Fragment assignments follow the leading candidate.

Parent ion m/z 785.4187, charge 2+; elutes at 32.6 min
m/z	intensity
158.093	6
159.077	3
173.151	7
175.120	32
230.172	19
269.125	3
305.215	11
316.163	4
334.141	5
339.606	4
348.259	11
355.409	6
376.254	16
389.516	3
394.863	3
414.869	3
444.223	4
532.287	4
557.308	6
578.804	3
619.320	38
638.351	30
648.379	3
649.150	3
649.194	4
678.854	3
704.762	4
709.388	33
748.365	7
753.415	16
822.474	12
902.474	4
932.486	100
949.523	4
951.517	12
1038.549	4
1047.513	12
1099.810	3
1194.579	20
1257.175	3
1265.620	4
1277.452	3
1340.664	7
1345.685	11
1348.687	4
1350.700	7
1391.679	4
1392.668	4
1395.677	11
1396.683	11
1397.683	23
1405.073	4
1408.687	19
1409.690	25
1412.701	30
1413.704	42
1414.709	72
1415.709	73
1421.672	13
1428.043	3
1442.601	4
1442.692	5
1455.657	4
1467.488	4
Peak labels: y1 +R = 175.12, y5 = 532.29, y6 +S = 619.32, y7 +E = 748.37, y9 +AI = 932.49, y10 +D = 1047.51, y11 +F = 1194.58, b1 +(+304.21)-A = 376.25, b3 +FD = 638.35, b4 +A = 709.39, b5 +I = 822.47, b6 +E = 951.52, b7 +S = 1038.55, y1-NH3 = 158.09, y3-NH3 = 316.16, y4-NH3 = 444.22, a1 = 348.26, SA internal = 159.08, FDA internal = 334.14, tag ion = 305.22
Best hit: (+304.21)-AFDAIESAQSAR
Posterior probability: 99%
Alternatives: none in contention
Formula: C61[13C]7H109N17[15N]2O23; Monoisotopic mass: 1568.8119 Da; Precursor mass error: +7.0 ppm; Share of listed intensity explained: 43%; Cleavages seen: 8 of 11; Protein: Intermembrane lipid transfer protein VPS13C (Vps13c, Q8BX70); Species: Mus musculus; Measured neutral mass: 1568.823 Da; Order not shown by the fragments: A8-A11

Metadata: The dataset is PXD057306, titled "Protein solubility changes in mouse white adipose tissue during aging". Taxon: Mus musculus. Sample conditions: run type: fraction series; material: white adipose tissue; fraction: basic pH reverse phase fraction 26. Digestion was done with trypsin. Instrument = Q Exactive HF; fragmentation = HCD.